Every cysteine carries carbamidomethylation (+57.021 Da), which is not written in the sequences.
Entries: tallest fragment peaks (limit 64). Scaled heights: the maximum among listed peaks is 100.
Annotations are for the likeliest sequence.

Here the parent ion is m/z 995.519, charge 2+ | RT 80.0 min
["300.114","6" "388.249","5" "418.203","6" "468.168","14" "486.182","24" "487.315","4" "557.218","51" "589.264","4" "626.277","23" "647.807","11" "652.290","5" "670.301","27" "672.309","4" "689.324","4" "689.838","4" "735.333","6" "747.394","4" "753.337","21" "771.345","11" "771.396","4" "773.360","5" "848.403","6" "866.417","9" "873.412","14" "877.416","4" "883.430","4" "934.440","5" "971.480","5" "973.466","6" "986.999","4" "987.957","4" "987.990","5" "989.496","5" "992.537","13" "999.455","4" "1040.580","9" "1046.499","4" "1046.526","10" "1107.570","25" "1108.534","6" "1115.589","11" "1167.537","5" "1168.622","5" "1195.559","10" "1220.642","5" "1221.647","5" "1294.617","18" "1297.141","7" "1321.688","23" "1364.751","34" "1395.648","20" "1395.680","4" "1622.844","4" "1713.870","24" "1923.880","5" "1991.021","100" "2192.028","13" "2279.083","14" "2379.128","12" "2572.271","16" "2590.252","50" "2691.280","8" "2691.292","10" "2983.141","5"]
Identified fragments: y10 at 1040.580; y11 +Q at 1168.622; y13 +PV at 1364.751; y14(2+) +E at 747.394; y16 +YG at 1713.870; b5 at 626.277; b10 at 1108.534; p-17(2+) at 986.999
Putative IDs:
1. YLYGEPVQGTAYVVFGVK | highly likely
Elemental formula: C96H140N20O26
Calculated monoisotopic mass: 1989.0248 Da
Explained intensity: 14%
Backbone bonds with an ion: 6 of 17
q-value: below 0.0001
Protein match: Complement component c3b, tandem duplicate 2 (LOC116065646, A0A8C9XMR8)
Location: 284-301
Measured neutral mass: 1989.023 Da

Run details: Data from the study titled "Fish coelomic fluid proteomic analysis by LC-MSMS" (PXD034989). Proteins were cut into peptides with trypsin. Recorded on timsTOF Pro.